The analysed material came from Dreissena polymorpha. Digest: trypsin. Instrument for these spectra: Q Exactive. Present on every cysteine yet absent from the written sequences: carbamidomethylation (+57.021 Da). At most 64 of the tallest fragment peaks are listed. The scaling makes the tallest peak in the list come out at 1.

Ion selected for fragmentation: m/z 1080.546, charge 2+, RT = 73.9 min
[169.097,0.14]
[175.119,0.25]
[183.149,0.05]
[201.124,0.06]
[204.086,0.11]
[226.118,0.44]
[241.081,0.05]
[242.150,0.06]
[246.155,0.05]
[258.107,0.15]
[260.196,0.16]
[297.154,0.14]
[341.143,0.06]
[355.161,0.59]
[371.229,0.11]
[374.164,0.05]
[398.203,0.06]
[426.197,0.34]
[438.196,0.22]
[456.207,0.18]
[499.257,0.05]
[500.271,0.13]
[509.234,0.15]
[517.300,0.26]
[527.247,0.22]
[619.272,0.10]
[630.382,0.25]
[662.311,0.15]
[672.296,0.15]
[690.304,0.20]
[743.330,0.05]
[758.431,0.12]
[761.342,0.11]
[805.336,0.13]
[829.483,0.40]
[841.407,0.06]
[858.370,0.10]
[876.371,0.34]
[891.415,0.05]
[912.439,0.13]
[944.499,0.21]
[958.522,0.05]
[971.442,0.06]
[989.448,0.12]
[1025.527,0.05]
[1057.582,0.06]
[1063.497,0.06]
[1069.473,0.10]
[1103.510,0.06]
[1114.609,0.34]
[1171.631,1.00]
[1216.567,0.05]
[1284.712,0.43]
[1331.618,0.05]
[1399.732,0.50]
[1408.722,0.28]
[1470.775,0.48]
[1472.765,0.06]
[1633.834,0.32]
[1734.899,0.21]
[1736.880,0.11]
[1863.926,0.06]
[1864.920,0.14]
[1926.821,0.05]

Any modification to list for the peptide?
None to report.

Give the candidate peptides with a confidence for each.
  APQETYADIGGLDAQIQEIK | 99%

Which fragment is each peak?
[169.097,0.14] [b(2)+]
[175.119,0.25] [unknown]
[183.149,0.05] [unknown]
[201.124,0.06] [unknown]
[204.086,0.11] [unknown]
[226.118,0.44] [int(PQ)]
[241.081,0.05] [unknown]
[242.150,0.06] [int(QI)]
[246.155,0.05] [unknown]
[258.107,0.15] [int(QE)]
[260.196,0.16] [y(2)+]
[297.154,0.14] [b(3)+]
[341.143,0.06] [unknown]
[355.161,0.59] [int(PQE)]
[371.229,0.11] [y(3)-H2O+]
[374.164,0.05] [unknown]
[398.203,0.06] [a(4)+]
[426.197,0.34] [b(4)+]
[438.196,0.22] [unknown]
[456.207,0.18] [int(PQET)]
[499.257,0.05] [unknown]
[500.271,0.13] [y(4)-NH3+]
[509.234,0.15] [b(5)-H2O+]
[517.300,0.26] [y(4)+]
[527.247,0.22] [b(5)+]
[619.272,0.10] [int(PQETY)]
[630.382,0.25] [y(5)+]
[662.311,0.15] [a(6)+]
[672.296,0.15] [b(6)-H2O+]
[690.304,0.20] [b(6)+]
[743.330,0.05] [b(7)-H2O+]
[758.431,0.12] [y(6)+]
[761.342,0.11] [b(7)+]
[805.336,0.13] [unknown]
[829.483,0.40] [y(7)+]
[841.407,0.06] [unknown]
[858.370,0.10] [b(8)-H2O+]
[876.371,0.34] [b(8)+]
[891.415,0.05] [unknown]
[912.439,0.13] [unknown]
[944.499,0.21] [y(8)+]
[958.522,0.05] [unknown]
[971.442,0.06] [b(9)-H2O+]
[989.448,0.12] [b(9)+]
[1025.527,0.05] [unknown]
[1057.582,0.06] [y(9)+]
[1063.497,0.06] [unknown]
[1069.473,0.10] [unknown]
[1103.510,0.06] [b(11)+]
[1114.609,0.34] [y(10)+]
[1171.631,1.00] [y(11)+]
[1216.567,0.05] [b(12)+]
[1284.712,0.43] [y(12)+]
[1331.618,0.05] [b(13)+]
[1399.732,0.50] [y(13)+]
[1408.722,0.28] [unknown]
[1470.775,0.48] [y(14)+]
[1472.765,0.06] [unknown]
[1633.834,0.32] [y(15)+]
[1734.899,0.21] [y(16)+]
[1736.880,0.11] [unknown]
[1863.926,0.06] [y(17)+]
[1864.920,0.14] [unknown]
[1926.821,0.05] [unknown]

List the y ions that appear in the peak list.
y2, y4, y5, y6, y7, y8, y9, y10, y11, y12, y13, y14, y15, y16 and y17.